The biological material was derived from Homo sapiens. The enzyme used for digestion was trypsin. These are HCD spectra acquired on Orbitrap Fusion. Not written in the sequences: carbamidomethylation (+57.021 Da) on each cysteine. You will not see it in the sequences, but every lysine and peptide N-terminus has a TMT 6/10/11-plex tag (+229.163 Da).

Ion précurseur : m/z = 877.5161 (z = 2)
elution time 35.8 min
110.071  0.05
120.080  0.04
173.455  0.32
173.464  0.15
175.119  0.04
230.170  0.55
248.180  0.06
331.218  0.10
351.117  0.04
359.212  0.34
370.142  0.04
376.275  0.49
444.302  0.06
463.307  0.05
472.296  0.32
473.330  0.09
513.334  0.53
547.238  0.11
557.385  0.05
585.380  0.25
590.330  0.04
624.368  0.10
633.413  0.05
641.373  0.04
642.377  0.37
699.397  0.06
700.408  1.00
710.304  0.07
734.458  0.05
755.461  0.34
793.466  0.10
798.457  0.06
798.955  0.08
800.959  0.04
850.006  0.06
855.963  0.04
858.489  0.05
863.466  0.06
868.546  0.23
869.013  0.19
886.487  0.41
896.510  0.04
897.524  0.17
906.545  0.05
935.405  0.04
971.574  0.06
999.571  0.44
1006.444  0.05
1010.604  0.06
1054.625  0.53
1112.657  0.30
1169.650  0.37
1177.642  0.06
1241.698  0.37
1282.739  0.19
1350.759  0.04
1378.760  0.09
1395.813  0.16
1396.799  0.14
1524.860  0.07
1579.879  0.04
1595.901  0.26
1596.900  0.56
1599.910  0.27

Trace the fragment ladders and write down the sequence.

With m/z 877.5161 and charge 2+, the precursor has a neutral mass of 1753.018 Da.

y ladder as read from the C-terminus, with water plus a proton (19.018) as the base:
y1 376.275: +357.257 = K(+229.16)
y2 513.334: +137.059 = H
y3 642.377: +129.043 = E
y4 755.461: +113.084 = L/I
y5 868.546: +113.085 = L/I
y6 1054.625: +186.079 = W
y7 1169.650: +115.025 = D
y8 1282.739: +113.089 = L/I
y9 1395.813: +113.074 = L/I
The last y ion falls 358.21 short of MH+, which corresponds to E with the terminal +229.16

b ions in order from the N-terminus, measured from a proton (1.007):
b1 359.212: +358.205 = E with the terminal +229.16
b2 472.296: +113.084 = L/I
b3 585.380: +113.084 = L/I
b4 700.408: +115.028 = D
b5 886.487: +186.079 = W
b6 999.571: +113.084 = L/I
b7 1112.657: +113.086 = L/I
b8 1241.698: +129.041 = E
b9 1378.760: +137.062 = H
Delta (MH+ - H2O - last b): 357.25 = K(+229.16)

The spectrum matches ELIDWLIEHK, whose calculated mass is 1753.018 Da. The masses do not tell L from I, so that choice is not read from the ladders.

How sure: high, 99%
Peak labels: {"110.07": "immonium H", "230.17": "cleaved tag", "331.22": "a1", "359.21": "b1", "376.28": "y1", "444.30": "a2", "472.30": "b2", "513.33": "y2", "557.39": "a3", "585.38": "b3", "624.37": "y3-H2O", "642.38": "y3", "700.41": "b4", "755.46": "y4", "858.49": "a5", "868.55": "y5", "886.49": "b5", "971.57": "a6", "999.57": "b6", "1054.63": "y6", "1112.66": "b7", "1169.65": "y7", "1241.70": "b8", "1282.74": "y8", "1350.76": "a9", "1378.76": "b9", "1395.81": "y9"}